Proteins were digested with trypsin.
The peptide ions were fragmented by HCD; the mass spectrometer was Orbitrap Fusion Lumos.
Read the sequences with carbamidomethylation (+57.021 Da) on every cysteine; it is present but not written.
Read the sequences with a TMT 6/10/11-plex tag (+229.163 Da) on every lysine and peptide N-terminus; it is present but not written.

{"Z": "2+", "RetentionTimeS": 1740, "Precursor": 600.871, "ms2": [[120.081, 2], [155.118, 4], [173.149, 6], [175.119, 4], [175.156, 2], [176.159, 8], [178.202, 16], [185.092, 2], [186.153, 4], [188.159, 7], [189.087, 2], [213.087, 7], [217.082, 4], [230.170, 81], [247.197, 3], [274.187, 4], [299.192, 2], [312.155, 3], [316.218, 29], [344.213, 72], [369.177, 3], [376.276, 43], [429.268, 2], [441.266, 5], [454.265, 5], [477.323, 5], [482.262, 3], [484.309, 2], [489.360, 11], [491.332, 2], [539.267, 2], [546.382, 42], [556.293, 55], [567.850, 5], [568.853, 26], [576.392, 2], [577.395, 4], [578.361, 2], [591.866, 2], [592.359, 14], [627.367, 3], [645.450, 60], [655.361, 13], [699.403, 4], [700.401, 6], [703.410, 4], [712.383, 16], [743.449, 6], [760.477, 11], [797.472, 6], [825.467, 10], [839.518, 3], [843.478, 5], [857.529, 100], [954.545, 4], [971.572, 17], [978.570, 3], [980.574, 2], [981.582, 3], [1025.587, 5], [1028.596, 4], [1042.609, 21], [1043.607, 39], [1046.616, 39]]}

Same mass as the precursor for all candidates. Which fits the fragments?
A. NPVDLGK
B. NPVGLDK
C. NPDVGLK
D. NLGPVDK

Chosen: C (NPDVGLK).

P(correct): 99%
Matched peaks: 857.53: y6 | 230.17: whole tag | 344.21: b1 | 645.45: y4 | 556.29: b3 | 376.28: y1 | 546.38: y3 | 316.22: a1 | 712.38: b5 | 592.36: prec-NH3²⁺ | 655.36: b4 | 760.48: y5 | 489.36: y2 | 825.47: b6 | 213.09: internal PD | 797.47: a6 | 743.45: y5-NH3 | 441.27: b2 | 627.37: a4 | 839.52: y6-H2O | 369.18: internal PDVG | 482.26: internal PDVGL | 312.16: internal PDV | 539.27: b3-NH3 | 591.87: prec-H2O²⁺ | 429.27: y6²⁺ | 185.09: internal PD-CO